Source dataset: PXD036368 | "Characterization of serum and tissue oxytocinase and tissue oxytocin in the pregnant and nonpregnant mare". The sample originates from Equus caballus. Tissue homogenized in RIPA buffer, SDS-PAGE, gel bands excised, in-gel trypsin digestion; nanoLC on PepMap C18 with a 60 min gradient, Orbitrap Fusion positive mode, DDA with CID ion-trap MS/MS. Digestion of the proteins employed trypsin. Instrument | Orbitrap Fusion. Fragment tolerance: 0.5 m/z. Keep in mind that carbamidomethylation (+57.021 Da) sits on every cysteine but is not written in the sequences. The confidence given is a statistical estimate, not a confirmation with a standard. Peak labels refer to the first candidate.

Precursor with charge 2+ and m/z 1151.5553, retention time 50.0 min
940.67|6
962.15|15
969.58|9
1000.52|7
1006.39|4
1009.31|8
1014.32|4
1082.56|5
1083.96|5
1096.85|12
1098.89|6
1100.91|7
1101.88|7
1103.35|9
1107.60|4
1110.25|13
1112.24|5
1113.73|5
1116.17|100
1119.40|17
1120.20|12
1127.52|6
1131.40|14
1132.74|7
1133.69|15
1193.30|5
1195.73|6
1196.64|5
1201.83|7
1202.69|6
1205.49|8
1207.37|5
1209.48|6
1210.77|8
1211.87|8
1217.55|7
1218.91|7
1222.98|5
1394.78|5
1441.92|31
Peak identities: 969.58 is y9, 1082.56 is y10 +I, 1195.73 is y11 +L, 1006.39 is b9, 1107.60 is b10 +T, 1196.64 is y11 iso1
Plausible peptides:
#1 (+42.01)-GSELETAM(+15.99)ETLISVFHAHSGK, probability 90%
Modified residues: acetylation on the N-terminus and oxidation on M8
Intensity explained: 8%
Bond coverage: 4 of 20
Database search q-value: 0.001
Observed mass: 2301.096 Da
Order taken from the database: G1-E9, S13-K21